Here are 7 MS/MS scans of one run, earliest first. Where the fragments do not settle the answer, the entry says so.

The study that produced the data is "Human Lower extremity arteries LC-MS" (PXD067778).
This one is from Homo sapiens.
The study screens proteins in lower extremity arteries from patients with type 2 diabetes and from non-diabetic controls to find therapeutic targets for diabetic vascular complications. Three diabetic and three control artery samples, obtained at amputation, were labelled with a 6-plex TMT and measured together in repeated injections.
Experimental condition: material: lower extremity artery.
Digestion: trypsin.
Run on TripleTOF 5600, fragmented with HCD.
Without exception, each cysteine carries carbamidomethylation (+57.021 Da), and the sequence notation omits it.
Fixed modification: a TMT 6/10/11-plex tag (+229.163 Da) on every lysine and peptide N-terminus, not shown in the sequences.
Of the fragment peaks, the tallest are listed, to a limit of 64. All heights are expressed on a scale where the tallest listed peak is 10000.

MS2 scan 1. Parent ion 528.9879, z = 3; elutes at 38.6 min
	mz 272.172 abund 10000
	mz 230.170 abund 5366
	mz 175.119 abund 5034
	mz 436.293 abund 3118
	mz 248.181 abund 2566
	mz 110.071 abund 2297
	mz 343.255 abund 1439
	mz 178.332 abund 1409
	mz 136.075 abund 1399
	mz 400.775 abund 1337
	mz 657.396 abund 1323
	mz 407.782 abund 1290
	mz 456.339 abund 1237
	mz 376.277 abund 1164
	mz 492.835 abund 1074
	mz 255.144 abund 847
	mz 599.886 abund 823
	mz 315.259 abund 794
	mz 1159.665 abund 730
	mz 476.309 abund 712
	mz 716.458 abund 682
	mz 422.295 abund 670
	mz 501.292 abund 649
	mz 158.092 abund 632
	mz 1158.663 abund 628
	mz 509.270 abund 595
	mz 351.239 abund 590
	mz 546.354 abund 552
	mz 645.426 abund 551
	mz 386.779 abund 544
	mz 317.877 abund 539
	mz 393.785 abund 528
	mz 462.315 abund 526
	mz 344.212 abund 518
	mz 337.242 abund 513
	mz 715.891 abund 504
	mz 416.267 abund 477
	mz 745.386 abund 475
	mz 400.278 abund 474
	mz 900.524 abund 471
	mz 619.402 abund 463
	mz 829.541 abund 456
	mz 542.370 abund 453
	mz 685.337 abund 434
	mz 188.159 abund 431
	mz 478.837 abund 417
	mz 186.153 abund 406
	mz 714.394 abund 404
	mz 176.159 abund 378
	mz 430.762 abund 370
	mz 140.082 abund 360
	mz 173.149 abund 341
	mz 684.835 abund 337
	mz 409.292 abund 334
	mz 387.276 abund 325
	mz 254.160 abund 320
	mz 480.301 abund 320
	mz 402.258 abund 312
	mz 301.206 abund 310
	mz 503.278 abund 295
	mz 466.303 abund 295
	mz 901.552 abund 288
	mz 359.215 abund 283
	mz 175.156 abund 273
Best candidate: NKVAIVDDPR (0.99)
Precursor mass error: +1.1 ppm
Explained intensity: 49%
Source protein: Myosin-binding protein C, slow-type (MYBPC1, Q00872)
Protein positions: 1083-1092
Protein's organism: Homo sapiens
Order taken from the database: none
Assignments:
y2 272.172
tag ion 230.170
y1 175.119
b4²⁺ 436.293
b3²⁺ 400.775
b8²⁺ 657.396
b5²⁺ 492.835
y2-NH3 255.144
b7²⁺ 599.886
y1-NH3 158.092
b2²⁺ 351.239
b1 344.212
b6²⁺ 542.370
y2-H2O 254.160

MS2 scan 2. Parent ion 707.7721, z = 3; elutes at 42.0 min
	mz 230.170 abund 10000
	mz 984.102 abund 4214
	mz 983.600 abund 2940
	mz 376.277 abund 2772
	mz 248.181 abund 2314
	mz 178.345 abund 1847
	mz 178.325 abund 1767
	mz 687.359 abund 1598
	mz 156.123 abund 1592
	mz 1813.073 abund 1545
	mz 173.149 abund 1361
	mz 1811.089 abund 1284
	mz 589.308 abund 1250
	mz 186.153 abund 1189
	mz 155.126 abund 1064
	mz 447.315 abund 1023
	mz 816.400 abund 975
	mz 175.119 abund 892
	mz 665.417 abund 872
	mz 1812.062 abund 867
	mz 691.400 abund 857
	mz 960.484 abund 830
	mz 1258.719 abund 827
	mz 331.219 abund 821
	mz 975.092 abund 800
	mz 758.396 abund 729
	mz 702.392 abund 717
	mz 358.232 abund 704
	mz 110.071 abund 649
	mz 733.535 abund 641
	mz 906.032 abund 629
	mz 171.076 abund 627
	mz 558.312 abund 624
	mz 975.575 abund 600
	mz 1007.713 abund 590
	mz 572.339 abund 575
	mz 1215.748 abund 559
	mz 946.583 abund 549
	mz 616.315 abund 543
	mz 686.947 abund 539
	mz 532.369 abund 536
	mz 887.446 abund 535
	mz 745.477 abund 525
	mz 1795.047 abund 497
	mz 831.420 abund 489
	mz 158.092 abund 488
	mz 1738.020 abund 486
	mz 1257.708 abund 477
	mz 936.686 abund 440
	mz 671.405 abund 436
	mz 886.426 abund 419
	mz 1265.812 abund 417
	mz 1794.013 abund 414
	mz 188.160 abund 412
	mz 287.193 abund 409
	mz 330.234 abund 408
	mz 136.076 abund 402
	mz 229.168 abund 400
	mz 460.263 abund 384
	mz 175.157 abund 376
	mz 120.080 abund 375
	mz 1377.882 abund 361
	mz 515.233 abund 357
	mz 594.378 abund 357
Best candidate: TEELEEAKKK (0.90)
Precursor mass error: +3.8 ppm
Explained intensity: 27%
Order taken from the database: A7-K8
Assignments:
tag ion 230.170
y1 376.277
b3 589.308
b6 960.484
b1 331.219
b4 702.392
y2 733.535
b5 831.420
b2 460.263

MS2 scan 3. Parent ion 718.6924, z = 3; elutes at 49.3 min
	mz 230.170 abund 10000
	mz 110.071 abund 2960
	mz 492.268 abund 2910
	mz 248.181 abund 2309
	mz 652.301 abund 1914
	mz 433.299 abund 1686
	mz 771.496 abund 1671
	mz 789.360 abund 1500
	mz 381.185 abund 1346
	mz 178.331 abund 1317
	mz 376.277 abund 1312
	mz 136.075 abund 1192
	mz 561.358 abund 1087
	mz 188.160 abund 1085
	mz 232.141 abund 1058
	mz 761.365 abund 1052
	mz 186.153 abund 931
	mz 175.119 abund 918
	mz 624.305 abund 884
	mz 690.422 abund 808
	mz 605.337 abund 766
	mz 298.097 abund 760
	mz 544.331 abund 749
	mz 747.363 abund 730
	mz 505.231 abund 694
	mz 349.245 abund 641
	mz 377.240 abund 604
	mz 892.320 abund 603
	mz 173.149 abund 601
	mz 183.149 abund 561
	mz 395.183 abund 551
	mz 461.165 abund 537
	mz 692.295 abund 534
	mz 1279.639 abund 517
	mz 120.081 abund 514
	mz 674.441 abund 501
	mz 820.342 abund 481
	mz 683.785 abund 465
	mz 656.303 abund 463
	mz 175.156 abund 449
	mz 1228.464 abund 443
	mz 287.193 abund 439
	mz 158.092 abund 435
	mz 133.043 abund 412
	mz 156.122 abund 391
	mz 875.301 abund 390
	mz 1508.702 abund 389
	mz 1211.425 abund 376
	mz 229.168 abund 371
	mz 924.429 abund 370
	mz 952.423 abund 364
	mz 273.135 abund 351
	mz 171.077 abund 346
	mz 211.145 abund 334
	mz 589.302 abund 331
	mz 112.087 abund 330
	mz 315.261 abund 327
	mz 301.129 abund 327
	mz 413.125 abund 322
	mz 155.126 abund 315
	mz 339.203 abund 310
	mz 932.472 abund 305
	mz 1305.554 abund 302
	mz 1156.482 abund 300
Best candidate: FDCHYCRDPLQGK (0.99)
Precursor mass error: +0.1 ppm
Explained intensity: 61%
Source protein: Four and a half LIM domains protein 1 (FHL1, Q13642)
Protein positions: 5-17
Protein's organism: Homo sapiens
Order taken from the database: C6-D8
Assignments:
tag ion 230.170
imm(H) 110.071
b2 492.268
b3 652.301
y2 433.299
y5 771.496
b4 789.360
y1 376.277
imm(Y) 136.075
y3 561.358
a4 761.365
a3 624.305
y3-NH3 544.331
a1 349.245
b1 377.240
b4²⁺ 395.183
internal-CHY 461.165
b8²⁺ 692.295
imm(F) 120.081
y4 674.441
b8-NH3²⁺ 683.785
imm(C(cam)) 133.043
a5 924.429
b5 952.423
imm(R-NH3) 112.087
internal-DCH 413.125
internal-PLQ 339.203

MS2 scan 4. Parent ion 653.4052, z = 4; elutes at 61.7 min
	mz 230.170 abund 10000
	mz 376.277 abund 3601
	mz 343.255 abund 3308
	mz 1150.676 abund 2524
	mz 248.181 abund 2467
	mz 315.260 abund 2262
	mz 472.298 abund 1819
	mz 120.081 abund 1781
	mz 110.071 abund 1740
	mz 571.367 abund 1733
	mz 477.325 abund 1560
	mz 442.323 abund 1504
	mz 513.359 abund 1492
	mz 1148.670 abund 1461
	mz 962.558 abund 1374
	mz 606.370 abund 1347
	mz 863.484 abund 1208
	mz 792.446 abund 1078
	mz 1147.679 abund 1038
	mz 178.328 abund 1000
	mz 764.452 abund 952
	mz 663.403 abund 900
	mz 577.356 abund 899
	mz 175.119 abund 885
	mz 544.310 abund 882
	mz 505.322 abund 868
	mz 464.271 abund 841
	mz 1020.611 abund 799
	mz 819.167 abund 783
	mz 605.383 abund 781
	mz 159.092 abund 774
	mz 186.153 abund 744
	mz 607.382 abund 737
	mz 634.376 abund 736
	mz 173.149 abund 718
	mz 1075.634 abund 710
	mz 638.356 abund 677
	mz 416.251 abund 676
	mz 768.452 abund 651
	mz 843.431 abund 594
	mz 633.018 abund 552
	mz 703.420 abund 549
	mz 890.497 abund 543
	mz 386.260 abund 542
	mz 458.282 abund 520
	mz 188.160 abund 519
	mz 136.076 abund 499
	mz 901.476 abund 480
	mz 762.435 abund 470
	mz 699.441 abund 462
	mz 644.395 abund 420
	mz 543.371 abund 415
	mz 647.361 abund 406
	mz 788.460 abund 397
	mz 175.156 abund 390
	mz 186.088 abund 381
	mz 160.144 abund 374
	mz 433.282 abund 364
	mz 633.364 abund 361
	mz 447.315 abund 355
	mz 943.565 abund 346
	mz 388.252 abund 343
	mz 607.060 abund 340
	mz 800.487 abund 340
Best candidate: IEVPISGRPKPTITWTK (0.99)
Precursor mass error: +1.5 ppm
Explained intensity: 40%
Source protein: Titin (TTN, Q8WZ42)
Protein positions: 24176-24192
Protein's organism: Homo sapiens
Order taken from the database: P4-K10, P11-I13
Assignments:
tag ion 230.170
y1 376.277
b1 343.255
a1 315.260
b2 472.298
b3 571.367
y2 477.325
y4 764.452
y3 663.403
imm(W) 159.092
y7 1075.634
a3 543.371

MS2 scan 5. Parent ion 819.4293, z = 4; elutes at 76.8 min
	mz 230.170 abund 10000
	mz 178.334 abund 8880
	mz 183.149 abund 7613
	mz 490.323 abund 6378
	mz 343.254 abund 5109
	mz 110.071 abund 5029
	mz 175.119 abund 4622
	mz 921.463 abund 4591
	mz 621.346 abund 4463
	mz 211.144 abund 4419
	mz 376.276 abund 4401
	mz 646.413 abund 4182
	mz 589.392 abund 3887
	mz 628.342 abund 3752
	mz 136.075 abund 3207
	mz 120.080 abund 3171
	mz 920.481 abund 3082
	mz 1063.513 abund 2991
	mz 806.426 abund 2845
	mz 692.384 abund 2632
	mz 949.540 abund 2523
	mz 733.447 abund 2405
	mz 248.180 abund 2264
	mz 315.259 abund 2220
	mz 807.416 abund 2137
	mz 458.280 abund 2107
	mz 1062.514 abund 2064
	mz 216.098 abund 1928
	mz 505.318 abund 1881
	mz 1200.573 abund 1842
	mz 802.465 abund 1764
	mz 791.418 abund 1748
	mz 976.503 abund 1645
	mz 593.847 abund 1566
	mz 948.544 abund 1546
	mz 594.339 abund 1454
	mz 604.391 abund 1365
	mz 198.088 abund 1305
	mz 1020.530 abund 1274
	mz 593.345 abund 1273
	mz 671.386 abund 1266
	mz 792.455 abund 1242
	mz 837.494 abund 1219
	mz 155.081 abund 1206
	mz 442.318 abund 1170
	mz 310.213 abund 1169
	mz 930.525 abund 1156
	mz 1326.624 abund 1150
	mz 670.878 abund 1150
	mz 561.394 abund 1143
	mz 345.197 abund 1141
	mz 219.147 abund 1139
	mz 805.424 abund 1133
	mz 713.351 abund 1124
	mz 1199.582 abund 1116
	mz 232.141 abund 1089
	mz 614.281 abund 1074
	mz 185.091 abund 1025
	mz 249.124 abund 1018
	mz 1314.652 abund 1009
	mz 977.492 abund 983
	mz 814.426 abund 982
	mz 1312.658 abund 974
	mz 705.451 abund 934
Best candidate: IFVGSSQVPIVFENTDLHSYVVMNHGR (0.99)
Precursor mass error: +2.2 ppm
Explained intensity: 41%
Source protein: Nidogen-1 (NID1, P14543)
Protein positions: 442-468
Protein's organism: Homo sapiens
Order taken from the database: S6-Q7, V8-D16, S19-V21, M23-H25
Assignments:
tag ion 230.170
b2 490.323
b1 343.254
imm(H) 110.071
y1 175.119
b4 646.413
b3 589.392
imm(Y) 136.075
imm(F) 120.080
b5 733.447
a1 315.259
y9 1062.514
b6-H2O 802.465
b7 948.544
internal-VPI 310.213
b7-H2O 930.525
a3 561.394
y6 713.351
y10 1199.582
y2 232.141
y5 614.281
y11 1312.658
a5 705.451
Likely also present: DLYANNVLSGGTTMYPGIADR, charge 3, m/z 819.74; its peaks: b2 458.280, b3 621.346, y6 628.342, b4 692.384, b5 806.426

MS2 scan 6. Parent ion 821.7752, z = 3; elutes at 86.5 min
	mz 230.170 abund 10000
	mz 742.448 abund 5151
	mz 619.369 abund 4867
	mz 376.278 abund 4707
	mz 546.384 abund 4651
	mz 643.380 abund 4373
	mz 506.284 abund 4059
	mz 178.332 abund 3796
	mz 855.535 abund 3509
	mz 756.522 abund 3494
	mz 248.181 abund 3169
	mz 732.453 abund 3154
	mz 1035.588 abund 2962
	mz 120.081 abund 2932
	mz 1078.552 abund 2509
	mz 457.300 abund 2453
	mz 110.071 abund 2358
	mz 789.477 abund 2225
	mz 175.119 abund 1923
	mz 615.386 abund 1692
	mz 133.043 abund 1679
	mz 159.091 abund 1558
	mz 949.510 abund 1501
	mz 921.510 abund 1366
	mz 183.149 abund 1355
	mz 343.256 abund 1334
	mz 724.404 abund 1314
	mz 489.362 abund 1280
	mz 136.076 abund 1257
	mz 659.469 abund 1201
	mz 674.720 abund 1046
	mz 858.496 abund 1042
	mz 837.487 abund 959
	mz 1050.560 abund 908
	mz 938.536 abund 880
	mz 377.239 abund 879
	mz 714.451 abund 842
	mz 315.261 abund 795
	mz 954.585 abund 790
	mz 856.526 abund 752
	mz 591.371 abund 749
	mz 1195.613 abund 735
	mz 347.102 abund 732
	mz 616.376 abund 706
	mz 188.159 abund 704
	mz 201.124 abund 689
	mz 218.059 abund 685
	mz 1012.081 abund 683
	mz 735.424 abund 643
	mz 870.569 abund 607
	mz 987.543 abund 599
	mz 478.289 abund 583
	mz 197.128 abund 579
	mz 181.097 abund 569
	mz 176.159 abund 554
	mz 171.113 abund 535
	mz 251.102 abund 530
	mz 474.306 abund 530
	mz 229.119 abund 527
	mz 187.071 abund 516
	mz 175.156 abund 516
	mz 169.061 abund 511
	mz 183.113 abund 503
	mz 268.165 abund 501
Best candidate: FELLGCELNGCANPLGLK (0.99)
Precursor mass error: -1.2 ppm
Explained intensity: 49%
Source protein: Lactadherin (MFGE8, Q08431)
Protein positions: 220-237
Protein's organism: Homo sapiens
Order taken from the database: L8-A12
Assignments:
tag ion 230.170
b3 619.369
y1 376.278
y3 546.384
b2 506.284
y5 756.522
b4 732.453
imm(F) 120.081
b7 1078.552
b5 789.477
imm(C(cam)) 133.043
b6 949.510
a6 921.510
y2 489.362
y4 659.469
a7 1050.560
b1 377.239
a3 591.371
internal-GCE 347.102
y6 870.569
a2 478.289
internal-PLG 268.165
Likely also present: LNWVIVEGECPTLSYVVTR, charge 3, m/z 822.11; its peaks: y1 175.119, b2 457.300, y4 474.306, b3 643.380, y6 724.404, b4 742.448, y7 837.487, b5 855.535, y8 938.536, y9 1035.588, y10 1195.613

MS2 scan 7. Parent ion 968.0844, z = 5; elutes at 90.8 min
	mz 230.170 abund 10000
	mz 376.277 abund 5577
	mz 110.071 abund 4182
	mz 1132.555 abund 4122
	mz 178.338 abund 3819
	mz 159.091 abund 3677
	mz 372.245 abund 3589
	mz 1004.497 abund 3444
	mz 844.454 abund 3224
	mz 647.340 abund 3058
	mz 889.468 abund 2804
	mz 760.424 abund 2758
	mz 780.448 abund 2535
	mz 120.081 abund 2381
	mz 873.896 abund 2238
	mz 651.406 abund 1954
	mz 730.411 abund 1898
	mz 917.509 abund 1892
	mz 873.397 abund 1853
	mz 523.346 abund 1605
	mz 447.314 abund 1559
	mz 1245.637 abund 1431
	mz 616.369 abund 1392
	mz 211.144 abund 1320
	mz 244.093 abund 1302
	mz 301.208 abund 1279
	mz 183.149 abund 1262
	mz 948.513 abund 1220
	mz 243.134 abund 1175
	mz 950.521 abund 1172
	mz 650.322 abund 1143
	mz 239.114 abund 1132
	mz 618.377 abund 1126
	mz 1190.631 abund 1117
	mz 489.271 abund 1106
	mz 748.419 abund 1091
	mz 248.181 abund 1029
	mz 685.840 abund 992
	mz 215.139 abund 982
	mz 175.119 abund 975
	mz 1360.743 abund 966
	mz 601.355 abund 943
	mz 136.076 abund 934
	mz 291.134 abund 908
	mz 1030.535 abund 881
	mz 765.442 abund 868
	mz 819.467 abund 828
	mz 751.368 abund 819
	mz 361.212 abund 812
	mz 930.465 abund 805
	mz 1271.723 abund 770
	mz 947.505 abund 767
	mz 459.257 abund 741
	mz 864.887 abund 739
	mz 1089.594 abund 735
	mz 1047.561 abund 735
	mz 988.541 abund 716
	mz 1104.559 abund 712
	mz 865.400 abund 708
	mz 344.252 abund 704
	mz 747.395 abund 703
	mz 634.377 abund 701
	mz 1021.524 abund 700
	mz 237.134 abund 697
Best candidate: AAPFNNWM(+15.99)EGAMEDLQDTFIVHTIEEIQGLTTAHEQFK (0.55); or AAPFNNWMEGAM(+15.99)EDLQDTFIVHTIEEIQGLTTAHEQFK (0.35)
Same sequence; the site is what is uncertain.
Source protein: Alpha-actinin-1 (ACTN1, P12814)
Protein positions: 518-555
Protein's organism: Homo sapiens
Assignments, taking the likeliest candidate:
tag ion 230.170
y1 376.277
imm(H) 110.071
imm(W) 159.091
b2 372.245
b6 844.454
y4 780.448
imm(F) 120.081
y3 651.406
b5 730.411
y5 917.509
y2 523.346
b4 616.369
b1 301.208
y8 1190.631
y10 1360.743
b7 1030.535
y5²⁺ 459.257
y7 1089.594
y6 988.541
a2 344.252
y3-NH3 634.377